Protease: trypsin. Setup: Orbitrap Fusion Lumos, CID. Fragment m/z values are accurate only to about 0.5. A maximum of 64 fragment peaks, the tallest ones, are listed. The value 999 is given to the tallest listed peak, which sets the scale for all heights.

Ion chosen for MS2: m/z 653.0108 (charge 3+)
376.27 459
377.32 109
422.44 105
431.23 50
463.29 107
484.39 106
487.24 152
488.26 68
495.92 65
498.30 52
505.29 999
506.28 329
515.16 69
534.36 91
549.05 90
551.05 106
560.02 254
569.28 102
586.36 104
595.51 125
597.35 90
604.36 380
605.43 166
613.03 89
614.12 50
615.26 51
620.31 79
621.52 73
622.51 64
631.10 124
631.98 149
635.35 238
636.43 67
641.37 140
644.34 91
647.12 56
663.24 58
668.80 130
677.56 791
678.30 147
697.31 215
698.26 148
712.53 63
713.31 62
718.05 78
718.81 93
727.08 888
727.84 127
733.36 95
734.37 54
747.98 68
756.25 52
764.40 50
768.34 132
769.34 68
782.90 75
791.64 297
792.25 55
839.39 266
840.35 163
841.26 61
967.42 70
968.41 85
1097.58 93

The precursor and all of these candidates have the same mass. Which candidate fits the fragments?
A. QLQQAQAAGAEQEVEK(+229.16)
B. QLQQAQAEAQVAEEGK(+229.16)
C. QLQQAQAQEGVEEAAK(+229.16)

The answer is QLQQAQAAGAEQEVEK(+229.16), option A.

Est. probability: 0.99
Assigned peaks:
376.27 → y1
377.32 → y1 13C
431.23 → y5^2
484.39 → b10^2
487.24 → y2-H2O
495.92 → y6^2
498.30 → b4
505.29 → y2
506.28 → y2 13C
549.05 → b11^2
560.02 → y8^2
569.28 → b5
586.36 → y3-H2O or y9-H2O^2
595.51 → y9^2
604.36 → y3
605.43 → y3 13C
613.03 → b12^2
631.10 → y10^2
677.56 → b13^2
697.31 → b6
727.08 → b14^2
733.36 → y4
734.37 → y4 13C
768.34 → b7
769.34 → b7 13C
791.64 → b15^2
839.39 → b8
840.35 → b8 13C
967.42 → b10